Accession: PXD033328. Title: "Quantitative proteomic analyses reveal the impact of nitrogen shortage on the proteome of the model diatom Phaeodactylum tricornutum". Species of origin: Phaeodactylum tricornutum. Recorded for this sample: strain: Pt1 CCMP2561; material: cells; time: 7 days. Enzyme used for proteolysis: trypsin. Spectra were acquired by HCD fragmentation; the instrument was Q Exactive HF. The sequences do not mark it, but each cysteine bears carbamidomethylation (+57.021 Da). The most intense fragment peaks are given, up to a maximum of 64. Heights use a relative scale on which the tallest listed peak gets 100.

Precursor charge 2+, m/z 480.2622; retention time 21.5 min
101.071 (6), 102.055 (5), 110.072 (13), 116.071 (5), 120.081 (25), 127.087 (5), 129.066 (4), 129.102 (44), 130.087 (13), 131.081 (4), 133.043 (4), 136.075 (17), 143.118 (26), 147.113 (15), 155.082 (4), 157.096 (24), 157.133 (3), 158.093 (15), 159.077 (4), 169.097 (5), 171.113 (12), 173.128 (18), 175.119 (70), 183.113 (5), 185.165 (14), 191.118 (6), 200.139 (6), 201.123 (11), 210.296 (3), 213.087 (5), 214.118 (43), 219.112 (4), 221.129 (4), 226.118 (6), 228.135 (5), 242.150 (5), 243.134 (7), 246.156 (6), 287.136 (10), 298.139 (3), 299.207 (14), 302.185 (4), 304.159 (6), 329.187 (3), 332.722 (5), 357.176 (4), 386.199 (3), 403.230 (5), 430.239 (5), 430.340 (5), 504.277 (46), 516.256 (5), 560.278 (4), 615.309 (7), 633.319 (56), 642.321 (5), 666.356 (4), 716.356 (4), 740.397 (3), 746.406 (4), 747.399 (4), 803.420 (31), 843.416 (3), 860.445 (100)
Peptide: VGGLETVER
How sure: confident, 99%
Error: +1.5 ppm
Matched intensity: 69%
Cleavages seen: 8 of 8
Protein's organism: Phaeodactylum tricornutum
Order not shown by the fragments: none
Interpreted peaks: 175.119 -> y1 +R, 304.159 -> y2 +E, 403.230 -> y3 +V, 504.277 -> y4 +T, 633.319 -> y5 +E, 746.406 -> y6 +L, 803.420 -> y7 +G, 860.445 -> y8 +G, 157.096 -> b2 +VG, 214.118 -> b3 +G, 158.093 -> y1-NH3, 287.136 -> y2-NH3, 386.199 -> y3-NH3, 615.309 -> y5-H2O, 843.416 -> y8-NH3, 129.102 -> a2, 143.118 -> int(GL-CO), 171.113 -> int(GL), 173.128 -> int(TV-CO), 183.113 -> int(TV-H2O), 201.123 -> int(TV), 228.135 -> int(GGL), 243.134 -> int(LE), 357.176 -> int(GGLE), 102.055 -> immonium E